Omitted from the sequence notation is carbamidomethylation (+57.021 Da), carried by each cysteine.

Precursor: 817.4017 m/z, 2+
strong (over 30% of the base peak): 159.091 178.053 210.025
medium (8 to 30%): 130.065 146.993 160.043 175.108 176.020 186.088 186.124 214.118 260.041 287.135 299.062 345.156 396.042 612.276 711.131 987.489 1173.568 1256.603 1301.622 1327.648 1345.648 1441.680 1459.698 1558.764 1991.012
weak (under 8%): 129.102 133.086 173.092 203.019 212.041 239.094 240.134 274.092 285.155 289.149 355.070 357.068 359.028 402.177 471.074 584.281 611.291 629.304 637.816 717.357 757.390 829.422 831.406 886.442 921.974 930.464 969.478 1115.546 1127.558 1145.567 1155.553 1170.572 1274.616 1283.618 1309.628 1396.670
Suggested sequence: TGWGNLKETWTANVG
Confidence: 99%
PTMs: none; Error: -0.5 ppm; Intensity explained: 41%; Backbone bonds with an ion: 10 of 14; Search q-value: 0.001; Protein match: Prothrombin (F2, P00734); Residues the ladder does not order: T1-W3, N5-L6, K7-E8
Fragment assignments:
- y2+, 175.108
- y3+, 289.149
- b3+, 345.156
- b4+, 402.177
- b6+, 629.304
- b8+, 886.442
- b9+, 987.489
- b10+, 1173.568
- b11+, 1274.616
- b11++, 637.816
- b12+, 1345.648
- b13+, 1459.698
- b14+, 1558.764
- b6-H2O+, 611.291
- b6-NH3+, 612.276
- b9-H2O+, 969.478
- b10-H2O+, 1155.553
- b11-H2O+, 1256.603
- b12-H2O+, 1327.648
- b13-H2O+, 1441.680
- a10+, 1145.567
- internal GNL, 285.155
- internal TAN, 287.135
- immonium W, 159.091

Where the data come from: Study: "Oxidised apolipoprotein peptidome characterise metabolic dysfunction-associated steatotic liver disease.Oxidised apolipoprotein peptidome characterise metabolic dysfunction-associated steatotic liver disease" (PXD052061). Species sampled: Homo sapiens. Measurement was carried out with no protease digestion. Spectra were acquired on Q Exactive.